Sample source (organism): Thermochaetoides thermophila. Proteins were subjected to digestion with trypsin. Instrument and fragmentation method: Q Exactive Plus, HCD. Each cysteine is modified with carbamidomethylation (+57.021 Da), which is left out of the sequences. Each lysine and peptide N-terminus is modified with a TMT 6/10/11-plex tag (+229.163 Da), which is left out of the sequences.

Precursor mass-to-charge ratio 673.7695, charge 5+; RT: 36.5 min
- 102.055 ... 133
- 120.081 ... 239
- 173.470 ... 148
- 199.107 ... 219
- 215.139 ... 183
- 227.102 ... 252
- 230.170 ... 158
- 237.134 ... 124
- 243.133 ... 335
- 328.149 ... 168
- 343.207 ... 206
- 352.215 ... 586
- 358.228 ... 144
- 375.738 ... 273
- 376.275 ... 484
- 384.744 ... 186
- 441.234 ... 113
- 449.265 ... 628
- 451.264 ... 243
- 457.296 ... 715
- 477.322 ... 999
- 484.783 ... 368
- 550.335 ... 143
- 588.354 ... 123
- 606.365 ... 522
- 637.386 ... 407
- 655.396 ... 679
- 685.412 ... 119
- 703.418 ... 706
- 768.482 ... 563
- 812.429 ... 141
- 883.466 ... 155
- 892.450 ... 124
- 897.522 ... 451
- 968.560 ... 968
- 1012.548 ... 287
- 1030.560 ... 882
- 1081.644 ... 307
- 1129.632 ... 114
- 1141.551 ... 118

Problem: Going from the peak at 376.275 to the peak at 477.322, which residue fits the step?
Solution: With a residue mass of 101.048, threonine (T) matches the gap of 101.047.

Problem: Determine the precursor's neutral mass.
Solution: M = (m/z − 1.00728) × 5 = 3363.811 Da.

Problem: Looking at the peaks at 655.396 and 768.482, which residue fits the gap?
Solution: Gap 113.086: leucine or isoleucine (L/I), residue mass 113.084.

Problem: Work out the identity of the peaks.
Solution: 376.275 y1, 477.322 y2, 606.365 y3, 703.418 y4, 352.215 y4^2, 1030.560 y7, 1129.632 y8, 358.228 b1, 457.296 b2, 655.396 b4, 768.482 b5, 897.522 b6, 968.560 b7, 1081.644 b8, 588.354 y3-18, 685.412 y4-18, 343.207 y4-18^2, 1012.548 y7-18, 637.386 b4-18, 199.107 internal-PT, 215.139 internal-TL, 227.102 internal-PE, 237.134 internal-HV, 243.133 internal-LE, 328.149 internal-PET, 441.234 internal-PTLE, 451.264 internal-VTLH, 102.055 immonium E, 120.081 immonium F, 230.170 intact tag

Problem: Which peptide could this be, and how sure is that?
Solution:
  QVPTLEALLEEADFVTLHVPETPETK	0.99